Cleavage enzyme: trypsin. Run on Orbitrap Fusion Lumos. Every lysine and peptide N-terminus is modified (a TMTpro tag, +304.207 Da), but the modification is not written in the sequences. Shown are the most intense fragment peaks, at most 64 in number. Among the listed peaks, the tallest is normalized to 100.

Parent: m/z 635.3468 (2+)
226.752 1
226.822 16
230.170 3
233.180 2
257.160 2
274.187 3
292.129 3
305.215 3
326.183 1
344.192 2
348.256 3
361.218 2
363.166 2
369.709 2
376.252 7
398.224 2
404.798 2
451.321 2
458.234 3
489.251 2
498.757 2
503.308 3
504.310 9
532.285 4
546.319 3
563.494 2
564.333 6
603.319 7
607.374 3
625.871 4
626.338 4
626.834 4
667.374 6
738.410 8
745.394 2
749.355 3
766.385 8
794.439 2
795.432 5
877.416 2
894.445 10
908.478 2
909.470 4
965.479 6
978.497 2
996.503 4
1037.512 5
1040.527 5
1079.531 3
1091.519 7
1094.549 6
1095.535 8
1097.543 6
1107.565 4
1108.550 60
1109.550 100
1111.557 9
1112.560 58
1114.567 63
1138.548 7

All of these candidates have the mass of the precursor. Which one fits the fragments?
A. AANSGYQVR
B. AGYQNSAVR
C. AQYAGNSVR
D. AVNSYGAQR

Answer: C

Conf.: confident
Identified fragments: y(2) = 274.187, y(3) = 361.218, y(5) = 532.285, y(6) = 603.319, y(7) = 766.385, y(8) = 894.445, b(1) = 376.252, b(2) = 504.310, b(3) = 667.374, b(4) = 738.410, b(5) = 795.432, b(6) = 909.470, b(7) = 996.503, y(2)-NH3 = 257.160, y(3)-NH3 = 344.192, y(4)-NH3 = 458.234, y(7)-NH3 = 749.355, y(8)-NH3 = 877.416, b(7)-H2O = 978.497, a(1) = 348.256, p-H2O^2+ = 626.338, p-NH3^2+ = 626.834, cleaved tag = 305.215